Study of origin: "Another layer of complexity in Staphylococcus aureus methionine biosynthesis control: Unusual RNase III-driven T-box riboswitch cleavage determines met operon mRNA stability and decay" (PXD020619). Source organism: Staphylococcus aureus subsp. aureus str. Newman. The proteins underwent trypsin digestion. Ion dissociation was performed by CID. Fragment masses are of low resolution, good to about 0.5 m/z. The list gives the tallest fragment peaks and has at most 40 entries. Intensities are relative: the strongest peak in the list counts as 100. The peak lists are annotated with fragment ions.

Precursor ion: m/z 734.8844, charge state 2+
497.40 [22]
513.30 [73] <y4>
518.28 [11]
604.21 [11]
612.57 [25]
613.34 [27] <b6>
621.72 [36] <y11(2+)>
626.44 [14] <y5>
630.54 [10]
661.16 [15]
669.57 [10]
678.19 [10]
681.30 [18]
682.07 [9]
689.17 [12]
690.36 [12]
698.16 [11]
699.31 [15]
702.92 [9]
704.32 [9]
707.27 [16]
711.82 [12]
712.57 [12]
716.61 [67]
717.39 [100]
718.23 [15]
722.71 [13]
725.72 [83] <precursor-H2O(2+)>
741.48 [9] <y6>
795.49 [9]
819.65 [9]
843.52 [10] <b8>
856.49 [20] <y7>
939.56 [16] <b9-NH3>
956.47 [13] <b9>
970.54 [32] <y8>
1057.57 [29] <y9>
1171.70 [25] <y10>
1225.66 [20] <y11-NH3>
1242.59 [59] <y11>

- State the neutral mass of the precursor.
  The calculation (m/z − 1.00728) × 2 returns 1467.754 Da.

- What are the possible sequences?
  IIANSNDDISLQR[Label:13C(6)15N(4)]
Posterior probability: 0.99